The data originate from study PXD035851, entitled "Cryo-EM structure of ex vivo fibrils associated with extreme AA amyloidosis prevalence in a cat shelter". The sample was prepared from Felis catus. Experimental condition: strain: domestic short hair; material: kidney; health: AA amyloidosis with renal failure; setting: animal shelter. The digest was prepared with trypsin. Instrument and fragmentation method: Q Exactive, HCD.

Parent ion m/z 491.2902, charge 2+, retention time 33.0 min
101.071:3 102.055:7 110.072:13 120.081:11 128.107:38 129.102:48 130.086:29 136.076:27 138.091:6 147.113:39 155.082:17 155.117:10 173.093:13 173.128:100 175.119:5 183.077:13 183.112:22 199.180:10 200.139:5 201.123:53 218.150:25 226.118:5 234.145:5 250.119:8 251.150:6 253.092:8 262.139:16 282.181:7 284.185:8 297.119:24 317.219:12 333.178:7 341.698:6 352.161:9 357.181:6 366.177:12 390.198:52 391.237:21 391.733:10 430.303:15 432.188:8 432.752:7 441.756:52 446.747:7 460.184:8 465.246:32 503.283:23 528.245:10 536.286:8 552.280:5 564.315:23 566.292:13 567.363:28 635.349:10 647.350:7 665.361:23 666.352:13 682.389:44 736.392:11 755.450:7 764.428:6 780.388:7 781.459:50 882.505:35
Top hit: VTVDHLVAK
P(correct): 0.99
Competing matches: none found
Formula: C44H76N12O13
Calculated mass: 980.5655 Da
Error: +0.4 ppm
From protein: Matrilysin (MMP7, P55032)
Neutral mass: 980.566 Da
Order taken from the database: none
Matched peaks:
101.071 3 ?
102.055 7 ?
110.072 13 imm. H
120.081 11 ?
128.107 38 ?
129.102 48 y1-H2O
130.086 29 y1-NH3
136.076 27 ?
138.091 6 ?
147.113 39 y1
155.082 17 ?
155.117 10 ?
173.093 13 ?
173.128 100 a2
175.119 5 ?
183.077 13 ?
183.112 22 b2-H2O
199.180 10 ?
200.139 5 y2-H2O
201.123 53 b2
218.150 25 y2
226.118 5 ?
234.145 5 ?
250.119 8 ?
251.150 6 internal HL
253.092 8 internal DH
262.139 16 ?
282.181 7 b3-H2O
284.185 8 y5^2+
297.119 24 ?
317.219 12 y3
333.178 7 ?
341.698 6 y6^2+
352.161 9 internal VDH
357.181 6 ?
366.177 12 internal DHL
390.198 52 ?
391.237 21 ?
391.733 10 ?
430.303 15 y4
432.188 8 ?
432.752 7 y8-H2O^2+
441.756 52 y8^2+
446.747 7 ?
460.184 8 ?
465.246 32 internal VDHL
503.283 23 ?
528.245 10 ?
536.286 8 ?
552.280 5 b5
564.315 23 ?
566.292 13 ?
567.363 28 y5
635.349 10 ?
647.350 7 b6-H2O
665.361 23 b6
666.352 13 ?
682.389 44 y6
736.392 11 ?
755.450 7 ?
764.428 6 b7
780.388 7 ?
781.459 50 y7
882.505 35 y8
Probable co-eluting peptide: EANYIGADK (2+, m/z 490.74): y2 262.139, y3 333.178, y4 390.198, y5 503.283, y7 780.388